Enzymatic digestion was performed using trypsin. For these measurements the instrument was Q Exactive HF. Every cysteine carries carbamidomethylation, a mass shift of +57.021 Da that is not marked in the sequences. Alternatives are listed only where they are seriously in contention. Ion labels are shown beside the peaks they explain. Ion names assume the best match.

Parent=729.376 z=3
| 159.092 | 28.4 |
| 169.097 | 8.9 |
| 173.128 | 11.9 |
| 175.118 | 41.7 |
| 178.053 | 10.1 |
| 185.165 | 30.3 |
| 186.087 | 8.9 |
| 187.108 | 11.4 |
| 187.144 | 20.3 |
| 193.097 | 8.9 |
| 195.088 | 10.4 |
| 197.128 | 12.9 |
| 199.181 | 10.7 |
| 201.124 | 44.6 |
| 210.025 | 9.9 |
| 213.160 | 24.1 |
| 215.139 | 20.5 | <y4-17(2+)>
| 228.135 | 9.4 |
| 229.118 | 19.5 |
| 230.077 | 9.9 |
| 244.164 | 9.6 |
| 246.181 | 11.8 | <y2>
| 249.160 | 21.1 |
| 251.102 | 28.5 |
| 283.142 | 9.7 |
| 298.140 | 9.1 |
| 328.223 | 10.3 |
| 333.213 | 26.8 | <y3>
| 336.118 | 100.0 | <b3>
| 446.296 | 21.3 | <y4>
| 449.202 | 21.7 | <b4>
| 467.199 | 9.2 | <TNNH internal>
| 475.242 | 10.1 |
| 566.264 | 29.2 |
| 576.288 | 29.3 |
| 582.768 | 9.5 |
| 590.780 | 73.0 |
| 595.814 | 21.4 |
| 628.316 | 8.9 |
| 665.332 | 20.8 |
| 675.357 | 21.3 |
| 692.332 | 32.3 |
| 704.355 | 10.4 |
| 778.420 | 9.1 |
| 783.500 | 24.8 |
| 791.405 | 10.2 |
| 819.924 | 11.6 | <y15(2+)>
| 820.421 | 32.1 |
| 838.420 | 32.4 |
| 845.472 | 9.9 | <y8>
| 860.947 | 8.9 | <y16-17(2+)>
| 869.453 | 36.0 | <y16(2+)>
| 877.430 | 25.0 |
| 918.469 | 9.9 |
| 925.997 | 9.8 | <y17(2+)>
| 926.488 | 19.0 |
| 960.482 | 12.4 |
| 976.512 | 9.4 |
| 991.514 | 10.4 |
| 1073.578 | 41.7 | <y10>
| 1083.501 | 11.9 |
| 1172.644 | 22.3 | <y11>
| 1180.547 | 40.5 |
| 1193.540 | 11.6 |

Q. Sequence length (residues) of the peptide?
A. 20 residues long.

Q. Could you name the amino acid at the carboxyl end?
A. K (lysine).

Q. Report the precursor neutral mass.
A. 2185.106 Da. Working: subtract the proton mass 1.00728 from the m/z, then multiply by 3.

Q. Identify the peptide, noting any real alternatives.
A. DGYIVTNNHVIDNADVISVK, confident

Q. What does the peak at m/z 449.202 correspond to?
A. m/z 449.202 is assigned as b4, that is, the first 4 residues (DGYI), charge 1+.

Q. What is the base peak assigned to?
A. The peak at m/z 336.118 belongs to b3, i.e. the first 3 residues (DGY), charge 1+.

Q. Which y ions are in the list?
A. y2, y3, y4, y8, y10, y11, y15, y16 and y17.

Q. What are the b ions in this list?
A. b3 and b4.